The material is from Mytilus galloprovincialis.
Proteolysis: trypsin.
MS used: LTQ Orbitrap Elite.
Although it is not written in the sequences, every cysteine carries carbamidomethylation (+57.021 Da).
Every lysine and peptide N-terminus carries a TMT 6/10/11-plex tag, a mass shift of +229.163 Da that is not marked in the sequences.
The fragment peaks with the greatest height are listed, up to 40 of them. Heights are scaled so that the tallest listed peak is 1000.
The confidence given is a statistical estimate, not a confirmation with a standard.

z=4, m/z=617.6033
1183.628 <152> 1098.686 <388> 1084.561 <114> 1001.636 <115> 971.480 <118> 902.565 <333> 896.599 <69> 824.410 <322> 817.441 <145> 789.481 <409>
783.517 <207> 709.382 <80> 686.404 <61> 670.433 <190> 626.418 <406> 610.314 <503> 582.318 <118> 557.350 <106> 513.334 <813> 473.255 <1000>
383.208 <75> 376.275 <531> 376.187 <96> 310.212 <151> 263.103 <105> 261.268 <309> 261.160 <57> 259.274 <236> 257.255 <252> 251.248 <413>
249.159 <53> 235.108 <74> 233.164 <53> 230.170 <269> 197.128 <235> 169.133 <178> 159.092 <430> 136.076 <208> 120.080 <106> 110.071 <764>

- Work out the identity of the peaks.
    376.275 y1 +K
  513.334 y2 +H
  626.418 y3 +L
  789.481 y4 +Y
  902.565 y5 +L
  1001.636 y6 +V
  1098.686 y7 +P
  473.255 b3 +AGD
  610.314 b4 +H
  709.382 b5 +V
  824.410 b6 +D
  971.480 b7 +F
  1084.561 b8 +I
  1183.628 b9 +V
  582.318 a4
  169.133 int PV-CO
  197.128 int PV
  233.164 int FI-CO
  235.108 int DF-CO
  261.160 int FI
  263.103 int DF
  310.212 int PVL
  376.187 int DFI
  383.208 int VWP
  110.071 immonium H
  120.080 immonium F
  136.076 immonium Y
  159.092 immonium W
  230.170 cleaved tag

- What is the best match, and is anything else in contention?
  AGDHVDFIVWPVLYLHK
How sure: 99%

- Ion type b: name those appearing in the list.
  b3, b4, b5, b6, b7, b8 and b9.